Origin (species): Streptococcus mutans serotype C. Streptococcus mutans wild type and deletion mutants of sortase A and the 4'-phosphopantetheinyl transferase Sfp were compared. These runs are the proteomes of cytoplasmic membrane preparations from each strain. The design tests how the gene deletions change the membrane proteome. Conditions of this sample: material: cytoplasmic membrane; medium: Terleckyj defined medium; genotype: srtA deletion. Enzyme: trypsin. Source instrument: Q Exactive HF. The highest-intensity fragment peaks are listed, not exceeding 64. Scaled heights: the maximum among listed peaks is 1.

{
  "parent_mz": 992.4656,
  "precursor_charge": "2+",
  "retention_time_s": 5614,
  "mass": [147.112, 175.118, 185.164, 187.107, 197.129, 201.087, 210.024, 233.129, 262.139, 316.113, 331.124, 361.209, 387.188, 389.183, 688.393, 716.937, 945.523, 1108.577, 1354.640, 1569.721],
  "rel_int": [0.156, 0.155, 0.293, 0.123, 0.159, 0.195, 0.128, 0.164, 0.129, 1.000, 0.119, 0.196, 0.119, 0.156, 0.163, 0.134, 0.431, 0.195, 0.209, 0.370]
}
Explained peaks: 147.112 = y_1 | 262.139 = y_2 | 361.209 = y_3 | 688.393 = y_6 | 945.523 = y_9 | 1108.577 = y_10 | 1354.640 = y_12 | 1569.721 = y_14 | 201.087 = b_2 | 316.113 = b_3 | 187.107 = internal-VS | 331.124 = internal-SQD
Peptide call: AEDVSQDMYGSIDLVVDK - 0.99
Modifications: none; Calculated mass: 1982.9143 Da; Precursor mass error: +1.2 ppm; Share of listed intensity explained: 72%; Bond coverage: 10 of 17; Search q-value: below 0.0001; Source protein: Ribosome hibernation promoting factor (raiA, A0AAX1K1E3); Position in protein: 67-84; Protein's organism: Streptococcus mutans; Observed mass: 1982.917 Da